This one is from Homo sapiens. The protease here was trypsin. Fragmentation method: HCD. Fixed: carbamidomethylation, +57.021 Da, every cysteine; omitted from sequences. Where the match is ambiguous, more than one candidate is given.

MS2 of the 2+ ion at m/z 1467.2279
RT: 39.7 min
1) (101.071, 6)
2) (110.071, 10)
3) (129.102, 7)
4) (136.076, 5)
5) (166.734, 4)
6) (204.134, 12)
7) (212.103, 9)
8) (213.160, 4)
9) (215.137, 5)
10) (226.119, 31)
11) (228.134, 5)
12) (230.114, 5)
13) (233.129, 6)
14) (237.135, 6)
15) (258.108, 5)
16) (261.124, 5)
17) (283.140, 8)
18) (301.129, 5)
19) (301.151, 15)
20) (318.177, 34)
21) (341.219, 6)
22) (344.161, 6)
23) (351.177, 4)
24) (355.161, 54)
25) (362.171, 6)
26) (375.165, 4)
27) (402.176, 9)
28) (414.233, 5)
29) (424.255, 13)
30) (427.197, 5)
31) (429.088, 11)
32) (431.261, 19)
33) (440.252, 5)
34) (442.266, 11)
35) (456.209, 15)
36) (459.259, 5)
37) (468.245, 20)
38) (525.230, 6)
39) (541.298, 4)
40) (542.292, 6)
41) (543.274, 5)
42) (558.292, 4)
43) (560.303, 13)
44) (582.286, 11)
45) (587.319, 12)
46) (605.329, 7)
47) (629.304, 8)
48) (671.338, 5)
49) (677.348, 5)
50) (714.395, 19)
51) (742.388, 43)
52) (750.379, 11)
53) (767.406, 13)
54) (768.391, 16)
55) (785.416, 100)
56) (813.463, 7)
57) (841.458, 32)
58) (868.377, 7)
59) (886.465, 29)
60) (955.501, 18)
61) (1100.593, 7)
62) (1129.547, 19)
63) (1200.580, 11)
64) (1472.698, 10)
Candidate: (+43.01)-IVQTYHVNMAGTNPYTTITPQEINGK
Reliability: 90%
Chemical formula: C128H201N35O42S
Calculated monoisotopic mass: 2932.4389 Da
Error: +0.8 ppm
Intensity explained: 70%
Cleavages seen: 10 of 25
Protein: Alpha-actinin-1 (ACTN1, P12814)
Protein positions: 578-603
Taxon: Homo sapiens
Ion assignments:
1) (101.071, 6) Q immonium
2) (110.071, 10) H immonium
3) (129.102, 7) a(1)
4) (136.076, 5) Y immonium
5) (166.734, 4) unknown
6) (204.134, 12) y(2)
7) (212.103, 9) internal-NP
8) (213.160, 4) unknown
9) (215.137, 5) internal-TI
10) (226.119, 31) internal-PQ
11) (228.134, 5) internal-VQ
12) (230.114, 5) internal-QT
13) (233.129, 6) internal-PY-28
14) (237.135, 6) internal-HV
15) (258.108, 5) internal-QE
16) (261.124, 5) internal-PY
17) (283.140, 8) unknown
18) (301.129, 5) internal-YH
19) (301.151, 15) y(3)-17
20) (318.177, 34) y(3)
21) (341.219, 6) unknown
22) (344.161, 6) internal-PYT-18
23) (351.177, 4) internal-HVN
24) (355.161, 54) internal-PQE
25) (362.171, 6) internal-PYT
26) (375.165, 4) internal-NPY
27) (402.176, 9) internal-TYH
28) (414.233, 5) y(4)-17
29) (424.255, 13) unknown
30) (427.197, 5) unknown
31) (429.088, 11) unknown
32) (431.261, 19) y(4)
33) (440.252, 5) internal-ITPQ
34) (442.266, 11) unknown
35) (456.209, 15) internal-TPQE
36) (459.259, 5) unknown
37) (468.245, 20) b(4)-17
38) (525.230, 6) unknown
39) (541.298, 4) unknown
40) (542.292, 6) y(5)-18
41) (543.274, 5) y(5)-17
42) (558.292, 4) unknown
43) (560.303, 13) y(5)
44) (582.286, 11) internal-PQEIN
45) (587.319, 12) unknown
46) (605.329, 7) unknown
47) (629.304, 8) unknown
48) (671.338, 5) y(6)-17
49) (677.348, 5) internal-PYTTIT
50) (714.395, 19) unknown
51) (742.388, 43) unknown
52) (750.379, 11) unknown
53) (767.406, 13) y(7)-18
54) (768.391, 16) y(7)-17
55) (785.416, 100) y(7)
56) (813.463, 7) unknown
57) (841.458, 32) unknown
58) (868.377, 7) unknown
59) (886.465, 29) y(8)
60) (955.501, 18) unknown
61) (1100.593, 7) y(10)
62) (1129.547, 19) b(9)
63) (1200.580, 11) b(10)
64) (1472.698, 10) b(13)